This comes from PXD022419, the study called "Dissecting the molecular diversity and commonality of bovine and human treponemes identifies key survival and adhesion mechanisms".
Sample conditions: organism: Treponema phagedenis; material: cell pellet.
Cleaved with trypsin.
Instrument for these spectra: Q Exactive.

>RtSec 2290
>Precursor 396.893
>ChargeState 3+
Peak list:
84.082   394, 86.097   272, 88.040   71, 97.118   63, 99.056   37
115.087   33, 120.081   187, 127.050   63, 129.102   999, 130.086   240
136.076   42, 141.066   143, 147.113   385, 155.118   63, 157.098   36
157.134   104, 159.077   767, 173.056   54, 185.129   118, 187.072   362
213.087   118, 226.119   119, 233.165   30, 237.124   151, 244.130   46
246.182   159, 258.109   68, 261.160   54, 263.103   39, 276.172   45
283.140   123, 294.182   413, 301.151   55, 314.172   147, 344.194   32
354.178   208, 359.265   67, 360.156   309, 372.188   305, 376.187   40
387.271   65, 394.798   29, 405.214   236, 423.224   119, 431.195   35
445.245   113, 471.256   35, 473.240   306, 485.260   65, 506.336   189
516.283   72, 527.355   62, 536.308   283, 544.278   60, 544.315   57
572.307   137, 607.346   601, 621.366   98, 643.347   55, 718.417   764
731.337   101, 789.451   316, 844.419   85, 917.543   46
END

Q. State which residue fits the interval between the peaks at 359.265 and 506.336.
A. The spacing of 147.071 matches phenylalanine (F), whose residue mass is 147.068.

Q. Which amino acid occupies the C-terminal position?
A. K (lysine).

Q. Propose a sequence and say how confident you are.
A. VGDKAPDFLVK (secure)

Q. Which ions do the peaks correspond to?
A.
y1	147.113
y2	246.182
y3	359.265
y4	506.336
y5	621.366
y6	718.417
y7	789.451
y8	917.543
b2	157.098
b5	471.256
y1-NH3	130.086
a2	129.102
a3	244.130
internal GDK	301.151
internal PDF	360.156
internal GDKA	372.188
internal DFL	376.187
internal APDF	431.195
internal PDFL	473.240
internal PDFLV	572.307
Imm-K-NH3	84.082
Imm-L/I	86.097
Imm-D	88.040
Imm-F	120.081

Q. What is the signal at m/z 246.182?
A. The ion y2 accounts for m/z 246.182: the last 2 residues (VK), charge 1+.

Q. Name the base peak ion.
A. At m/z 129.102: a2, corresponding to the first 2 residues (VG), charge 1+, minus CO.

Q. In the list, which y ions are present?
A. y1, y2, y3, y4, y5, y6, y7 and y8.

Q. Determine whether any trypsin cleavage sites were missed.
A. Total missed: 1 (after K4).